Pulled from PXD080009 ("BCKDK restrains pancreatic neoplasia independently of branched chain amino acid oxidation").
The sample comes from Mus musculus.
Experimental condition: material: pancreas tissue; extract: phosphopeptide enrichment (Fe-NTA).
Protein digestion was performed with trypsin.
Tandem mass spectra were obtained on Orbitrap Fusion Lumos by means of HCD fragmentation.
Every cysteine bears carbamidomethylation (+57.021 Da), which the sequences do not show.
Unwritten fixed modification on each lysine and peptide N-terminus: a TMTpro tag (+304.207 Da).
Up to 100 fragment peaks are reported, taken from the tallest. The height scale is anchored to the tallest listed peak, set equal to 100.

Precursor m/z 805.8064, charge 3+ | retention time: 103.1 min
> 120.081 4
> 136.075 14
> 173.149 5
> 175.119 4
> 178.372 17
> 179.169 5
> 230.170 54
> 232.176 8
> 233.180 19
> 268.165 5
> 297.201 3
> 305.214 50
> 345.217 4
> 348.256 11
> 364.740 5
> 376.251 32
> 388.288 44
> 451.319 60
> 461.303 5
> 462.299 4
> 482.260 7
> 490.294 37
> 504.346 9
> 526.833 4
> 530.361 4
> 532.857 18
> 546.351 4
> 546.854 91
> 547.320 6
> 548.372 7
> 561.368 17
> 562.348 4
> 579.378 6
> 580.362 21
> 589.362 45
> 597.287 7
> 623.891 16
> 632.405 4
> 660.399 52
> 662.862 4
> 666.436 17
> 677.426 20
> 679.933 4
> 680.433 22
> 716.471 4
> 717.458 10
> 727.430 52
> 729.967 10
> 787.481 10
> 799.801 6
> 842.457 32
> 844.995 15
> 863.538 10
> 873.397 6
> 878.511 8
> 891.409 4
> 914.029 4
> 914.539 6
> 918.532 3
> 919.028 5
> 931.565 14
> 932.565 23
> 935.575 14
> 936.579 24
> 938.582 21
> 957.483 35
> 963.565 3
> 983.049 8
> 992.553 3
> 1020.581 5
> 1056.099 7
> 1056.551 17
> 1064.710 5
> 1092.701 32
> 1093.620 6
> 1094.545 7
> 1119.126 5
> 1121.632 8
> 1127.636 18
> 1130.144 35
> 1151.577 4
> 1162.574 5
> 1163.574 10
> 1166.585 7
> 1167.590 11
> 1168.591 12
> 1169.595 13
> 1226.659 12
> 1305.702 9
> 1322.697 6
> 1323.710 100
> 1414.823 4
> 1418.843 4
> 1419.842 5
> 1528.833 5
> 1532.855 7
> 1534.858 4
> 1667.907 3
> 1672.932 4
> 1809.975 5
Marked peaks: imm. F 120.081; internal PGL 268.165; tag ion 305.214; a_1+ 348.256; b_1+ 376.251; y_1+ 451.319; a_2+ 462.299; internal PGLVD 482.260; b_2+ 490.294; internal AK 504.346; internal KP 530.361; b_5++ 546.854; a_3+ 561.368; y_2-H2O+ 562.348; y_2+ 580.362; b_3+ 589.362; internal PGLVDD 597.287; b_7++ 623.891; a_4+ 632.405; b_4+ 660.399; b_8++ 680.433; internal NVAK 717.458; y_3+ 727.430; b_9++ 729.967; b_10++ 787.481; precursor-H2O+++ 799.801; y_4+ 842.457; b_11++ 844.995; y_10++ 878.511; y_11++ 914.029; y_11++ iso1 914.539; b_12++ 918.532; b_12++ iso1 919.028; y_5+ 957.483; y_12++ 963.565; b_13++ 983.049; y_13++ 1020.581; y_6+ 1056.551; a_5+ 1064.710; b_5+ 1092.701; y_8+ 1226.659; y_9-H2O+ 1305.702; y_9+ 1323.710
Match: ANVAKPGLVDDFEK
Probability: 0.99
Close rivals: none
Calculated mass: 2414.3991 Da; Mass error: -0.7 ppm; Matched intensity: 60%; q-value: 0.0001; From protein: ATP synthase peripheral stalk subunit d, mitochondrial (Atp5pd, Q9DCX2); Protein positions: 59-72; Protein's organism: Mus musculus; Precursor neutral mass: 2414.397 Da; Order not fixed by the main ion series: none